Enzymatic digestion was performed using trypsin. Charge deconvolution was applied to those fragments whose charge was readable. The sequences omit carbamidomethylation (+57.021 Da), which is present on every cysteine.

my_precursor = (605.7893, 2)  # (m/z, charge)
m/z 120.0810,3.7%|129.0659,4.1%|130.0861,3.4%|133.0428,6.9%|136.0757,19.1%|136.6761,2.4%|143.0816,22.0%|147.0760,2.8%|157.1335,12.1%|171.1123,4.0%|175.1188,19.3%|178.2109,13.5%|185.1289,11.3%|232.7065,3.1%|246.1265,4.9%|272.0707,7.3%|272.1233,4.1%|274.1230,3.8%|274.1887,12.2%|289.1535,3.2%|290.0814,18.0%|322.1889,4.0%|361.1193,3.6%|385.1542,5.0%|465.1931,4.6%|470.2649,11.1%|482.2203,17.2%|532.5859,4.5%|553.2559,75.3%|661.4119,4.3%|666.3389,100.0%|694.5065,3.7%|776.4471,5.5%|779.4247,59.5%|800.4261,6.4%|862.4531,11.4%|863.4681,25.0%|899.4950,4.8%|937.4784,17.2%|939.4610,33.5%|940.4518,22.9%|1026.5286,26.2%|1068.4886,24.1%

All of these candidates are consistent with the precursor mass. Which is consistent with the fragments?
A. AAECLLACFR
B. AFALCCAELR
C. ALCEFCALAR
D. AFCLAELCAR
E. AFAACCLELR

Option A.

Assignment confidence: 0.99
Matched peaks:
175.12: y1
322.19: y2
482.22: y3
553.26: y4
666.34: y5
779.42: y6
939.46: y7
1068.49: y8
143.08: b2
272.12: b3
465.19: y3-NH3
157.13: int(LA-CO)
185.13: int(LA)
246.13: int(CL-CO)
272.07: int(EC-H2O)
274.12: int(CL)
290.08: int(EC)
361.12: int(AEC)
120.08: Imm-F
133.04: Imm-C(cam)